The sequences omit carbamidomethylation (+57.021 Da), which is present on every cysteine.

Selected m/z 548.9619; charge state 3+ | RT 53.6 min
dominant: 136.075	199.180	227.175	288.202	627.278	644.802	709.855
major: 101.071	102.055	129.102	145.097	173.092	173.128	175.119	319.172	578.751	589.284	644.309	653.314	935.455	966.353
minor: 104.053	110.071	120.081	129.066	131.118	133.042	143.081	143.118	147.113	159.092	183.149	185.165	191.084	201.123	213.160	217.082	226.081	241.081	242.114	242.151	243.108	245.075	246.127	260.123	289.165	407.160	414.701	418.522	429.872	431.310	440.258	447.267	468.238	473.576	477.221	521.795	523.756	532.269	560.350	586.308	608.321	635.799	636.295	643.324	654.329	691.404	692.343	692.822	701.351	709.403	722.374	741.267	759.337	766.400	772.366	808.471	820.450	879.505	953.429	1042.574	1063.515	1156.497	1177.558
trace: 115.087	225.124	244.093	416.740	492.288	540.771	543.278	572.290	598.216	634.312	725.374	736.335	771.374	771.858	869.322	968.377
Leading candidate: LLIQNQDEMIKSGR (confidence 0.99)
Mods: none | Molecular formula: C69H121N21O23S | Theoretical neutral mass: 1643.8665 Da | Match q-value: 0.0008
Fragment annotation:
| m/z | ion |
|---|---|
| 101.071 | Imm-Q |
| 102.055 | Imm-E |
| 104.053 | Imm-M |
| 175.119 | y1 |
| 199.180 | a2 |
| 227.175 | b2 |
| 319.172 | y3 |
| 447.267 | y4 |
| 468.238 | y8 2+ |
| 473.576 | y12 3+ |
| 523.756 | y9-NH3 2+ |
| 532.269 | y9 2+ |
| 543.278 | p-NH3 3+ |
| 560.350 | y5 |
| 589.284 | y10 2+ |
| 644.309 | y11-H2O 2+ |
| 644.802 | y11-NH3 2+ |
| 653.314 | y11 2+ |
| 701.351 | y12-NH3 2+ |
| 709.855 | y12 2+ |
| 766.400 | y13 2+ |
| 935.455 | y8 |
| 1063.515 | y9 |
| 1177.558 | y10 |

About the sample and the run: Experimental condition: material: tempeh; extract: SDS lysate, S-Trap tryptic peptides. Protease used: trypsin. The fragmentation method was HCD, and the measurements were made on Orbitrap Exploris 480.